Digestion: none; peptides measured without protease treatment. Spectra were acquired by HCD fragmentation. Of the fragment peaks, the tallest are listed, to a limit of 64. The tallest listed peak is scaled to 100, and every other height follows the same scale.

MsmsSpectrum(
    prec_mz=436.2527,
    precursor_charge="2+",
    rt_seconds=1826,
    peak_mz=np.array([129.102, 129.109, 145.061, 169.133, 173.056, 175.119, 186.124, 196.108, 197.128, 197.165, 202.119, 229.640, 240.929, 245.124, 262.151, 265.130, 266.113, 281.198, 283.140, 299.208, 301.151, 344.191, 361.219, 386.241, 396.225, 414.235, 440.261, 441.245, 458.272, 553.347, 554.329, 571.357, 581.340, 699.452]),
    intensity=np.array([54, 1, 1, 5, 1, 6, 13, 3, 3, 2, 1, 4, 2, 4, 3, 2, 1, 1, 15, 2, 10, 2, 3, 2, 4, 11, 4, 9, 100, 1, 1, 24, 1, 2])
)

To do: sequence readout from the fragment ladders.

The precursor at m/z 436.2527, charge 2+, has a neutral mass of 870.491 Da.

y ions read from the C-terminal end; the starting point is water plus a proton (19.018):
y1 175.119: +156.101 = R
y2 262.151: +87.032 = S
y3 361.219: +99.068 = V
y4 458.272: +97.053 = P
y5 571.357: +113.085 = L/I
y6 699.452: +128.095 = K
Taking the last y ion from MH+ leaves 172.05 = tentatively D + G, order unknown

b ladder as read from the N-terminus, with a proton (1.007) as the base:
b2 173.056: +172.049 = tentatively D + G, order unknown
b3 301.151: +128.095 = K
b4 414.235: +113.084 = L/I

So far the sequence reads [172.049 Da]KLPVSR, with masses in place of the unread parts. Mass does not tell L from I, so L stands for either.

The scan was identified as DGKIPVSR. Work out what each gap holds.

DG weighs 172.048, for the gap of 172.049.
Total: 870.492 Da calculated, 870.491 Da from the precursor.

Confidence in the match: 0.99
Ion assignments: 175.119 y1 | 262.151 y2 | 361.219 y3 | 458.272 y4 | 229.640 y4^2 | 571.357 y5 | 699.452 y6 | 173.056 b2 | 301.151 b3 | 414.235 b4 | 245.124 y2-17 | 344.191 y3-17 | 440.261 y4-18 | 441.245 y4-17 | 553.347 y5-18 | 554.329 y5-17 | 283.140 b3-18 | 396.225 b4-18 | 145.061 a2 | 386.241 a4 | 169.133 internal PV-28 | 186.124 internal GK | 197.128 internal PV | 299.208 internal GKI